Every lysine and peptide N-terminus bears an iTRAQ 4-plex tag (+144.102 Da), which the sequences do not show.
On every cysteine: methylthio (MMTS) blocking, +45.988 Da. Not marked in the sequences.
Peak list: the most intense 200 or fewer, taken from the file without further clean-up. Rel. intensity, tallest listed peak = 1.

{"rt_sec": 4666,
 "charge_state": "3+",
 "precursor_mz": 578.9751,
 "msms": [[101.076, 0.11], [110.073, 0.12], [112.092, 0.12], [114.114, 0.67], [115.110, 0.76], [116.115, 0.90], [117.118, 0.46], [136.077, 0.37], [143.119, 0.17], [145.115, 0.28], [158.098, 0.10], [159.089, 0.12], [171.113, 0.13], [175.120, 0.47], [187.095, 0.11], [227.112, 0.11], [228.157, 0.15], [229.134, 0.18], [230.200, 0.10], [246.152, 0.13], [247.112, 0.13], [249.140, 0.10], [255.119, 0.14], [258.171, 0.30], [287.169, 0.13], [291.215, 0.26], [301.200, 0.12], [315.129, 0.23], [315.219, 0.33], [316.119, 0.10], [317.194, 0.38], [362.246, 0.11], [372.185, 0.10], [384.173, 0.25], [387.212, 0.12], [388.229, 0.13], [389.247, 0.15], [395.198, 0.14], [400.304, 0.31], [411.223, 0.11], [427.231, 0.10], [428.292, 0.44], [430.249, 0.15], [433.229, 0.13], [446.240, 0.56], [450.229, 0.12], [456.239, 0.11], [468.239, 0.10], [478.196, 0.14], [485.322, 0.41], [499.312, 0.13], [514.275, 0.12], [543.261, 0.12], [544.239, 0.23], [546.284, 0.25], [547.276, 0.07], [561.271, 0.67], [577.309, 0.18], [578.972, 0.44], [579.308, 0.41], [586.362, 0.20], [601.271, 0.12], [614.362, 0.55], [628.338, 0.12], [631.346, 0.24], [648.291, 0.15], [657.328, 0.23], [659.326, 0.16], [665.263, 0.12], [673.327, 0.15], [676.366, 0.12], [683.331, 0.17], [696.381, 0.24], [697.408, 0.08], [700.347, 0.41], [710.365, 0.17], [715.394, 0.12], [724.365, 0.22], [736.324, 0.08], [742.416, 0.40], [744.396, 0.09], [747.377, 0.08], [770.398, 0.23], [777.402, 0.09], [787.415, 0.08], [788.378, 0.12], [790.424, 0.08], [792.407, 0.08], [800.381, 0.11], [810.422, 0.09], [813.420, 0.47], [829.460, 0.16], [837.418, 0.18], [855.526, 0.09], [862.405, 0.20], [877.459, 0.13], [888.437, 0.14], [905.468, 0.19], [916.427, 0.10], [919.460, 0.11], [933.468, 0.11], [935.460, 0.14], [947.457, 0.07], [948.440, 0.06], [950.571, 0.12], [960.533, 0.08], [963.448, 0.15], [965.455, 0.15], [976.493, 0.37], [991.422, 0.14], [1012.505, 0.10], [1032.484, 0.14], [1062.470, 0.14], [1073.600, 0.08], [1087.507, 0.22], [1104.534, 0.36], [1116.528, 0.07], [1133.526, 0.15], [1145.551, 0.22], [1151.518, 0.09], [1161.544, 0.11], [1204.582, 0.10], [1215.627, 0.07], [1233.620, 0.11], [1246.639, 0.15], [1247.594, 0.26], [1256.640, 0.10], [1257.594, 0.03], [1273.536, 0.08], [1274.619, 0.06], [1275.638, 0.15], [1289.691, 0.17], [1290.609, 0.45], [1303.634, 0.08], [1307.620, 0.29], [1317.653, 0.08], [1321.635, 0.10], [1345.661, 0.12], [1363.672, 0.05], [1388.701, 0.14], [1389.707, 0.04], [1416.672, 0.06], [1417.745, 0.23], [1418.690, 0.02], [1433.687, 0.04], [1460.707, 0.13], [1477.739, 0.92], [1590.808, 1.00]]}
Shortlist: {"LGIGEQYIRDEAAR": 0.99}
Modifications: only the fixed ones
Elemental formula: C72[13C]3H123N22[15N]O24
Calculated monoisotopic mass: 1733.9182 Da
Backbone bonds with an ion: 12 of 13
Protein match: Phosphoribosyl transferase (DN052_11745, A0A2W1KH26)
Species: Acidithiobacillus ferrooxidans
Observed mass: 1733.903 Da
Order not shown by the fragments: I8-R9
Peaks accounted for: tag reporter at 114.114, tag reporter at 115.110, tag reporter at 116.115, tag reporter at 117.118, immonium Y at 136.077, int(GI-28) at 143.119, int(GI) at 171.113, y1 at 175.120, y2-17 at 229.134, a1 at 230.200, y2 at 246.152, int(GEQ) at 315.129, b2 at 315.219, y3 at 317.194, a3 at 400.304, b3 at 428.292, y4 at 446.240, int(GEQY) at 478.196, b4 at 485.322, y5-18 at 543.261, y5-17 at 544.239, y5 at 561.271, b5 at 614.362, y6-17 at 700.347, b6 at 742.416, y7-17 at 813.420, b7 at 905.468, y8-17 at 976.493, y9-17 at 1104.534, b10 at 1289.691, y11-17 at 1290.609, y11 at 1307.620, y13-17 at 1460.707, y13 at 1477.739

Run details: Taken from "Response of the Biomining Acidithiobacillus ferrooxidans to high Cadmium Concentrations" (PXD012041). Sample organism: Acidithiobacillus ferrooxidans ATCC 53993. Recorded for this sample: strain: ATCC 53993; material: cells; itraq mix: control (114), adapted to 100 mM CdSO4 (115), 60 min shock in 75 mM CdSO4 (116). Digestion protease: trypsin. For these measurements the instrument was TripleTOF 5600.